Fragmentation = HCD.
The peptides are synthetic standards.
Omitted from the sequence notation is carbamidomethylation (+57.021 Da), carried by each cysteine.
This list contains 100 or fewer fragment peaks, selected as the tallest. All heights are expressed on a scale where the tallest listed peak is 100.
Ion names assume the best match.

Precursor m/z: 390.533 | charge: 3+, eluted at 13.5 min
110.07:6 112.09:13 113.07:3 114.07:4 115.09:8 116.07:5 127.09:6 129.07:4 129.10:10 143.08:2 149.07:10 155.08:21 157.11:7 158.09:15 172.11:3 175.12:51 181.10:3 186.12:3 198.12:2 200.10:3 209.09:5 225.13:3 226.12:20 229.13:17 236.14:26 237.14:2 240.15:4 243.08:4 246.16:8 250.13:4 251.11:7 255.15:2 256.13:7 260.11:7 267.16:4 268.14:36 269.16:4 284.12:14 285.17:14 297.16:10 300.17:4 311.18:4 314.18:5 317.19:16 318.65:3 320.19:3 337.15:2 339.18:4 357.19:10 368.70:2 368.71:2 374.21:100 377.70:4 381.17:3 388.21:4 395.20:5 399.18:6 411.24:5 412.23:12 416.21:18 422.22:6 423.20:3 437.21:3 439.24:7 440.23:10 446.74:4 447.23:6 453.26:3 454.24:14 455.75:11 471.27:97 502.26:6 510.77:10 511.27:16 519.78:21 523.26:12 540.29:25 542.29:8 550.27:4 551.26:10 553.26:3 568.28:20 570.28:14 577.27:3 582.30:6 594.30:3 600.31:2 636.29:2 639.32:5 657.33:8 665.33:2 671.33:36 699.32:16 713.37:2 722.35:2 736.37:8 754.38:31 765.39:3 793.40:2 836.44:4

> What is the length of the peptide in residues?
A total of 11 residues.

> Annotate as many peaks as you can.
| m/z | ion |
|---|---|
| 175.12 | y1 +R |
| 246.16 | y2 +A |
| 317.19 | y3 +A |
| 374.21 | y4 +G |
| 471.27 | y5 +P |
| 236.14 | y5^2 |
| 600.31 | y6 +E |
| 657.33 | y7 +G |
| 754.38 | y8 +P |
| 377.70 | y8^2 |
| 455.75 | y9^2 +R |
| 519.78 | y10^2 +Q |
| 260.11 | b2 +MQ |
| 416.21 | b3 +R |
| 570.28 | b5 +PG |
| 699.32 | b6 +E |
| 157.11 | y1-H2O |
| 158.09 | y1-NH3 |
| 229.13 | y2-NH3 |
| 300.17 | y3-NH3 |
| 357.19 | y4-NH3 |
| 454.24 | y5-NH3 |
| 582.30 | y6-H2O |
| 639.32 | y7-H2O |
| 736.37 | y8-H2O |
| 446.74 | y9-H2O^2 |
| 447.23 | y9-NH3^2 |
| 510.77 | y10-H2O^2 |
| 511.27 | y10-NH3^2 |
| 243.08 | b2-NH3 |
| 399.18 | b3-NH3 |
| 553.26 | b5-NH3 |
| 388.21 | a3 |
| 542.29 | a5 |
| 671.33 | a6 |
| 115.09 | internal AA-CO |
| 127.09 | internal PG-CO |
| 129.07 | internal GA |
| 143.08 | internal AA |
| 155.08 | internal PG |
| 200.10 | internal GAA |
| 226.12 | internal PGA |
| 284.12 | internal PGE |
| 285.17 | internal QR |
| 297.16 | internal PGAA |
| 311.18 | internal RPG |
| 439.24 | internal QRPG |
| 440.23 | internal RPGE |
| 112.09 | imm. R-NH3 |

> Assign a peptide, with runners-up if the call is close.
MQRPGEPGAAR (confidence 0.99)

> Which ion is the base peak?
That's y4 at m/z 374.21, in other words the last 4 residues (GAAR), charge 1+.

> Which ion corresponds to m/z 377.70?
For m/z 377.70, the assignment is y8^2: the last 8 residues (PGEPGAAR), charge 2+.